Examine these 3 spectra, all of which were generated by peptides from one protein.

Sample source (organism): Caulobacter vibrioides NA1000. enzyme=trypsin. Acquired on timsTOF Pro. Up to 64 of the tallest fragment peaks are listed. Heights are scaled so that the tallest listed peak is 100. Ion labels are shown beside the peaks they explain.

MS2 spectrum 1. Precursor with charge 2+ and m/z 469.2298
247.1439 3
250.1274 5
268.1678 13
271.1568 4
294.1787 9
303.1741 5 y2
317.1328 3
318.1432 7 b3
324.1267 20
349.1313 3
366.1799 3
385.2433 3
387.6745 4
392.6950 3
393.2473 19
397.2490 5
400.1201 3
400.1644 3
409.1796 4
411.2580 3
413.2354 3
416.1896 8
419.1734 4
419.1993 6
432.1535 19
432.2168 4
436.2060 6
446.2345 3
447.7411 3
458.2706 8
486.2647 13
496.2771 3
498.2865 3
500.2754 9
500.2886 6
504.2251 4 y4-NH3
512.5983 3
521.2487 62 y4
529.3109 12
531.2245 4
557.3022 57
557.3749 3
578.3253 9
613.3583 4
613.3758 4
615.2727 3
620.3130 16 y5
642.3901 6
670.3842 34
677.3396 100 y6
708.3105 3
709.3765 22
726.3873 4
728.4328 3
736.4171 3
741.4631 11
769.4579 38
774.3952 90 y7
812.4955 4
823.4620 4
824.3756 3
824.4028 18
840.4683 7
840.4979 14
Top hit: YPGVSMQR
Probability: 0.98

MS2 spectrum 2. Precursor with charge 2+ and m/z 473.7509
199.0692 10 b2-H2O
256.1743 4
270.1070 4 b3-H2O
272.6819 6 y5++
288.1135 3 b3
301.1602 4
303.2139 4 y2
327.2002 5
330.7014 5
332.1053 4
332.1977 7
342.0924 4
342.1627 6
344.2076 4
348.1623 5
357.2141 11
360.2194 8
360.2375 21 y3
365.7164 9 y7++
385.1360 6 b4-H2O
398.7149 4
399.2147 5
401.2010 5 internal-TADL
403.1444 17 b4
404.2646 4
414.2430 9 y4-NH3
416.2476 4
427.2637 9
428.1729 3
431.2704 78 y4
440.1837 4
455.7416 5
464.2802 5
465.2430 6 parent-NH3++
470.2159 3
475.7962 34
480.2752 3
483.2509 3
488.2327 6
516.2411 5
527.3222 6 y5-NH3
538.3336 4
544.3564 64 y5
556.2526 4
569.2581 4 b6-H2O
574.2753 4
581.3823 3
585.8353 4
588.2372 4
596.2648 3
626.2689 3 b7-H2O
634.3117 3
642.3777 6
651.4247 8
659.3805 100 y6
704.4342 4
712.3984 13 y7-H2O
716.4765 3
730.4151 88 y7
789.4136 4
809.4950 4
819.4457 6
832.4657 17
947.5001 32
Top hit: DTADLAGKR
Probability: 0.99

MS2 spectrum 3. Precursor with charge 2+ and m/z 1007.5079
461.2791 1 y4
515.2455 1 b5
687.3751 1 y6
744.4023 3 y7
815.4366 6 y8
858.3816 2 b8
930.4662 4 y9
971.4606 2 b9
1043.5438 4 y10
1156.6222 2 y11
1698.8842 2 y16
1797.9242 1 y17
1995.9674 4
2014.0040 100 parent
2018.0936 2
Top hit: SEVQADDLILDAGPESAKR
Probability: 0.99

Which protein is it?
Phosphoglycerate kinase (pgk, B8H4J9).

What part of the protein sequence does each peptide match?
DTADLAGKR (7-15), YPGVSMQR (166-173), SEVQADDLILDAGPESAKR (284-302).

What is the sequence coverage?
covered=36; length=396 residues; coverage=9%